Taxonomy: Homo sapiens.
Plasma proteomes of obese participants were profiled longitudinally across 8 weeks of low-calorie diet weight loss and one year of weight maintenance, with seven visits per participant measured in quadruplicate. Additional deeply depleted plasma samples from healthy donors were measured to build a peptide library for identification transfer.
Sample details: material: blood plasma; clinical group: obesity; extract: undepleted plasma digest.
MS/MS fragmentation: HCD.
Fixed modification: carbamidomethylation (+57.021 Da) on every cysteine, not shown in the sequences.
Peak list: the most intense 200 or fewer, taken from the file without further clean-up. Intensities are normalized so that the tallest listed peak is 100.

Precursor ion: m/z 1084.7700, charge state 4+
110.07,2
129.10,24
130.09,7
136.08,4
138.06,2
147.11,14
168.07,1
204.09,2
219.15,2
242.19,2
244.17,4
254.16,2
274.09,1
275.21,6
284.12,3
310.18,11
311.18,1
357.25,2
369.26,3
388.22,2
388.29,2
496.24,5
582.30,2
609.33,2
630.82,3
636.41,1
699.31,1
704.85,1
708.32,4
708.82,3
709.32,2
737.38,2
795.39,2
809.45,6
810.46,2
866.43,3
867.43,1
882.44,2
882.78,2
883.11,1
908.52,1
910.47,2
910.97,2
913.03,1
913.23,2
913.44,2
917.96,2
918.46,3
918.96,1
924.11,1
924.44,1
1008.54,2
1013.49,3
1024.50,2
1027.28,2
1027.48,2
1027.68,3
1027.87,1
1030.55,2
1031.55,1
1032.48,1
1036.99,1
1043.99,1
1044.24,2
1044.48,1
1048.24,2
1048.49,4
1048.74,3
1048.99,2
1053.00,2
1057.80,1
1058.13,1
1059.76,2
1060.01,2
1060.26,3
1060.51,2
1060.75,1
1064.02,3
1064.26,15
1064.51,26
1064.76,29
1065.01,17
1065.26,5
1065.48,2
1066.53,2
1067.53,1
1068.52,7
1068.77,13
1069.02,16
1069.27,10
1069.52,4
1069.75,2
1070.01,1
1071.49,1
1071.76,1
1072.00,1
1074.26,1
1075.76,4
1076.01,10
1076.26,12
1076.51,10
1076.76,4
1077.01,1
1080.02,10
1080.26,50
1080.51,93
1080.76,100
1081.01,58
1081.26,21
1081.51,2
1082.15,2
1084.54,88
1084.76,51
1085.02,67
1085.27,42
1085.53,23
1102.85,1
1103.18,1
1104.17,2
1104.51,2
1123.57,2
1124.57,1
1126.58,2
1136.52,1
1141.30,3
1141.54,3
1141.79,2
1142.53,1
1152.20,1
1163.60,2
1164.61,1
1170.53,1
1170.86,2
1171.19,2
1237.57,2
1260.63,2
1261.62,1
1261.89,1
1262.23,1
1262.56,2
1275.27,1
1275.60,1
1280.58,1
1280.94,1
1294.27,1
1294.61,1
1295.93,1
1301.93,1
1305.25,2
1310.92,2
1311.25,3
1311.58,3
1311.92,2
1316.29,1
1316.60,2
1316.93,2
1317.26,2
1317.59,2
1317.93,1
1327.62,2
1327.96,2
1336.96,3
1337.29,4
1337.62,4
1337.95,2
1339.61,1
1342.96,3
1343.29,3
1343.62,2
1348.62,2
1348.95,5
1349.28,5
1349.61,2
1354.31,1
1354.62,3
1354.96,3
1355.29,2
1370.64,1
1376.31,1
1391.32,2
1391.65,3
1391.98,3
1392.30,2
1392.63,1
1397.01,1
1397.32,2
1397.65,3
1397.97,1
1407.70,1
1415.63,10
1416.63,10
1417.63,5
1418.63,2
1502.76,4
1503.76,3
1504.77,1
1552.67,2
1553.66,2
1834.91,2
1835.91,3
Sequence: ECYAKVFDEFKPLVEEPQNLIKQN(deam)CELFEQLGEYK [long shot, 35%]; ECYAKVFDEFKPLVEEPQN(deam)LIKQNCELFEQLGEYK [long shot, 25%]; ECYAKVFDEFKPLVEEPQNLIKQ(deam)NCELFEQLGEYK [long shot, 20%]; ECYAKVFDEFKPLVEEPQNLIKQNCELFEQLGEYK isolated at M+1 [long shot, 10%]
Protein match: Albumin (ALB, P02768) | Residues: 392-426 | Precursor neutral mass: 4335.051 Da
Marked peaks (first sequence): 1080.76 p-NH3++++ M+1, 1080.51 p-NH3++++, 1081.01 p-NH3++++ M+2, 1080.26 p-H2O++++, 129.10 y(1)-H2O, 1081.26 p-NH3++++ M+3, 147.11 y(1), 310.18 y(2), 1415.63 y(11), 1416.63 y(11) M+1, 130.09 y(1)-NH3, 1417.63 y(11) M+2, 496.24 y(4), 708.32 y(11)++, 136.08 imm. Y, 1343.29 b(33)+++ M+1, 866.43 y(7), 1013.49 y(8), 1064.02 y(17)++, 1342.96 b(33)+++, 708.82 y(11)++ M+1, 1397.65 b(34)+++ M+1, 609.33 y(5), 1397.32 b(34)+++, 1343.62 b(33)+++ M+2, 737.38 y(6), 1418.63 y(11) M+3, 709.32 y(11)++ M+2, 1126.58 y(9), 1280.94 b(31)+++, 311.18 y(2) M+1, 1397.97 b(34)+++ M+2, 1032.48 b(17)-H2O++, 699.31 y(11)-H2O++, 867.43 y(7) M+1